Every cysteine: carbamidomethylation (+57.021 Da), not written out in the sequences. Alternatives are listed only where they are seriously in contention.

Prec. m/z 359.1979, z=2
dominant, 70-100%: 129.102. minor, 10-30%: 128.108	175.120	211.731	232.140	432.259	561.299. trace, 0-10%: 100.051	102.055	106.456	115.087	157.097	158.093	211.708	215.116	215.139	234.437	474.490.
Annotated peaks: immonium E at 102.055, a(2) at 129.102, b(2) at 157.097, y(1)-NH3 at 158.093, y(1) at 175.120, y(2)-NH3 at 215.116, y(2) at 232.140, y(4) at 432.259, y(5) at 561.299
Likeliest peptide: GVESIGR 95%
PTMs: none
Calculated monoisotopic mass: 716.3817 Da
Explained intensity: 74%
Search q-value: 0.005
Protein match: Ribonuclease H (rnhA, Q0K8W6)
Taxon: Cupriavidus necator
Order not shown by the fragments: G1-V2, S4-I5

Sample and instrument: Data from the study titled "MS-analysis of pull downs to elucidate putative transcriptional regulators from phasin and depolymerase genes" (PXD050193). The sample material stems from Cupriavidus necator H16. Experimental condition: strain: Re2058/pCB113 (derived from H16); material: promoter pull-down eluate from crude protein extract; medium: mineral salts medium with canola oil and urea; treatment: promoter DNA pull-down. Protein cleavage by trypsin. Spectrometer: Q Exactive HF. The peak lists were processed by MaxQuant, which moves fragments of known charge to their 1+ m/z.